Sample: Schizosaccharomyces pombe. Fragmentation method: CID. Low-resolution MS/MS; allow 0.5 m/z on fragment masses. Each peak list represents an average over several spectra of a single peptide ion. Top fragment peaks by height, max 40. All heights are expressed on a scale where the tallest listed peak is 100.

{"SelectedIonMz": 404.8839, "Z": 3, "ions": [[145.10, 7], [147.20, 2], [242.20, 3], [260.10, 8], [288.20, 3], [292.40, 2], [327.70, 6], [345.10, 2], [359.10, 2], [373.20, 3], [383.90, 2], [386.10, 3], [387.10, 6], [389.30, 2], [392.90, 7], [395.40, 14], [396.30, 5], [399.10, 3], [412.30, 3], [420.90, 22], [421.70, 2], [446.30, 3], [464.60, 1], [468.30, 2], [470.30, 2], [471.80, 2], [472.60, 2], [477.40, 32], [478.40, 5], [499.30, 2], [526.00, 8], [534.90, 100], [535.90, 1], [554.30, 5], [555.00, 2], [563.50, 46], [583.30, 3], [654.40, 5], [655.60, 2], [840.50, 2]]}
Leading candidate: SGDLWAHSIVK, almost certain, 99%
Formula: C55H85N15O16
Calculated monoisotopic mass: 1211.6299 Da
Protein match: Probable acetylornithine aminotransferase, mitochondrial (arg1, O74548)
Location: 272-282
Taxon: Schizosaccharomyces pombe
Stretches of unproven order: S8-K11
Peak identities:
y9 2+	534.90
y10 2+	563.50
y8 2+	477.40
y7 2+	420.90
y9-H2O 2+	526.00
b3	260.10
b2	145.10
y6 2+	327.70
y6	654.40
y10-H2O 2+	554.30
y5	583.30
y4	446.30
b4	373.20
y5 2+	292.40
y8-H2O 2+	468.30
y7	840.50
y6 M+1	655.60